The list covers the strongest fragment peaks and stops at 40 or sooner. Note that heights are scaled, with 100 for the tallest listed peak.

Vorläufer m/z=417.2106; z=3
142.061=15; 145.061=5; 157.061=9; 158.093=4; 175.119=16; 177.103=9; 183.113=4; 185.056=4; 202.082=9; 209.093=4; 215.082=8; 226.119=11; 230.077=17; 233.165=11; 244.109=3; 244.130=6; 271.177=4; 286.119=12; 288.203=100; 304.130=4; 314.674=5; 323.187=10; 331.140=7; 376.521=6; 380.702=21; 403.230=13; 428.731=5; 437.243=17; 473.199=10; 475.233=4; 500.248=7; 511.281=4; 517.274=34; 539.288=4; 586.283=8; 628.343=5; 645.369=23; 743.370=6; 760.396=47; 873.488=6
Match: DNFAQDLGTLR
Probability correct: 90%
Mods: none
Cleavages seen: 4 of 10
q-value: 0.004
Protein: Glial fibrillary acidic protein (Gfap, P03995)
Position in protein: 139-149
Observed mass: 1248.610 Da
Residues whose order the peaks leave open: D1-N2, A4-T9
Assigned peaks: 158.093 y1-NH3; 175.119 y1; 202.082 a2; 230.077 b2; 271.177 y2-NH3; 288.203 y2; 428.731 y8-NH3++; 437.243 y8++; 873.488 y8

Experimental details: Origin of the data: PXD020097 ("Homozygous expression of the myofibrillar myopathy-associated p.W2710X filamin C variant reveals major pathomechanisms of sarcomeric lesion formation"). Sample from Mus musculus. Recorded for this sample: material: soleus muscle fiber sarcoplasm, laser-microdissected; extract: tryptic digest. Proteolysis: trypsin. Instrument for these spectra: Q Exactive.